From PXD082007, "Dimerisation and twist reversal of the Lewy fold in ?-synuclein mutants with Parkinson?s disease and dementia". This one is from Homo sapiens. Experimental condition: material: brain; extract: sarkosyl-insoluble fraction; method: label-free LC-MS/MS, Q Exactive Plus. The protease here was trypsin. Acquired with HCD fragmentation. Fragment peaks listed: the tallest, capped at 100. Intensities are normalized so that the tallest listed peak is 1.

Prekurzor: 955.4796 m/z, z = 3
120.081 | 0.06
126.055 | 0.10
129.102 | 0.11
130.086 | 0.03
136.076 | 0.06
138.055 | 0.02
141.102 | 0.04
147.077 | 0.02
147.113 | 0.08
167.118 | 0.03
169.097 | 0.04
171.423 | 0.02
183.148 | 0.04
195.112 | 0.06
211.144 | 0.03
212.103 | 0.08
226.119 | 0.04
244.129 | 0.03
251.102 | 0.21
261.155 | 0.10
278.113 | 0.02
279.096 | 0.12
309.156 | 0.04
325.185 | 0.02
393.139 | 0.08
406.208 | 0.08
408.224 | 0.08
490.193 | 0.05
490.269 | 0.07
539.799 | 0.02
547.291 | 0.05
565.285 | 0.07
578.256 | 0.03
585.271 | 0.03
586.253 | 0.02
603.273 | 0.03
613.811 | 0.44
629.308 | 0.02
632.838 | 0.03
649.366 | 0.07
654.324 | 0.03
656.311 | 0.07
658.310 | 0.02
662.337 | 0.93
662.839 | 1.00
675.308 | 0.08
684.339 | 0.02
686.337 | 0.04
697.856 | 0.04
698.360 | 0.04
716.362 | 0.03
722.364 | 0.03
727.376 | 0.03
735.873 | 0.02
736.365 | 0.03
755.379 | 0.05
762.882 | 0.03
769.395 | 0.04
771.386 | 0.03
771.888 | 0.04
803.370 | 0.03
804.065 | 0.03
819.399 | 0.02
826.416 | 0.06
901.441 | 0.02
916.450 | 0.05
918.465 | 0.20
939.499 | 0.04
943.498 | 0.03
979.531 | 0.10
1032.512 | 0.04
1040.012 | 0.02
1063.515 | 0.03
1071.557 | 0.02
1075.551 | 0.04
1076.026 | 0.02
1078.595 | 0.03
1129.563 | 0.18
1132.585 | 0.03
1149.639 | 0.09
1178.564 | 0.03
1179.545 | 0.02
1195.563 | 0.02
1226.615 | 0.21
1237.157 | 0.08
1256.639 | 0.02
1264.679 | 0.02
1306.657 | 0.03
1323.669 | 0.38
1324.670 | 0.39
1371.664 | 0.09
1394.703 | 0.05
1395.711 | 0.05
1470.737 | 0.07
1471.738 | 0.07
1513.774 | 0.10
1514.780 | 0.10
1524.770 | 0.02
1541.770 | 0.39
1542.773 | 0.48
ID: DYNPLLARQGQDVAPPPNPGDQIFNK (secure, 99%)
Mods: none
Chemical formula: C127H194N36O40
Precursor mass error: -2.9 ppm
Matched intensity: 82%
Backbone bonds with an ion: 19 of 25
Protein's organism: Homo sapiens
Observed mass: 2863.417 Da
Order taken from the database: D1-Y2, A7-R8, G10-Q11, P19-D21, Q22-I23
Peak identities: 147.113 -> y1 +K, 261.155 -> y2 +N, 408.224 -> y3 +F, 649.366 -> y5 +QI, 325.185 -> y5(2+), 918.465 -> y8 +PGD, 1032.512 -> y9 +N, 1129.563 -> y10 +P, 565.285 -> y10(2+), 1226.615 -> y11 +P, 613.811 -> y11(2+), 1323.669 -> y12 +P, 662.337 -> y12(2+), 1394.703 -> y13 +A, 697.856 -> y13(2+), 279.096 -> b2 +DY, 393.139 -> b3 +N, 490.193 -> b4 +P, 603.273 -> b5 +L, 716.362 -> b6 +L, 943.498 -> b8 +AR, 1071.557 -> b9 +Q, 1256.639 -> b11 +GQ, 1371.664 -> b12 +D, 686.337 -> b12(2+), 1470.737 -> b13 +V, 735.873 -> b13(2+), 1541.770 -> b14 +A, 771.386 -> b14(2+), 129.102 -> y1-18, 130.086 -> y1-17, 244.129 -> y2-17, 901.441 -> y8-17, 585.271 -> b5-18, 586.253 -> b5-17, 762.882 -> b14-17(2+), 251.102 -> a2, 1513.774 -> a14, 141.102 -> int(AP-28), 167.118 -> int(PP-28), 169.097 -> int(AP), 183.148 -> int(PL-28), 195.112 -> int(PP), 211.144 -> int(PL), 212.103 -> int(NP), 278.113 -> int(YN), 309.156 -> int(PPN), 406.208 -> int(PPPN), 578.256 -> int(PPNPGD), 120.081 -> imm. F, 136.076 -> imm. Y, 662.839 -> y12(2+)+i, 698.360 -> y13(2+)+i, 771.888 -> b14(2+)+i, 1324.670 -> y12+i, 1395.711 -> y13+i, 1471.738 -> b13+i, 1514.780 -> a14+i, 1542.773 -> b14+i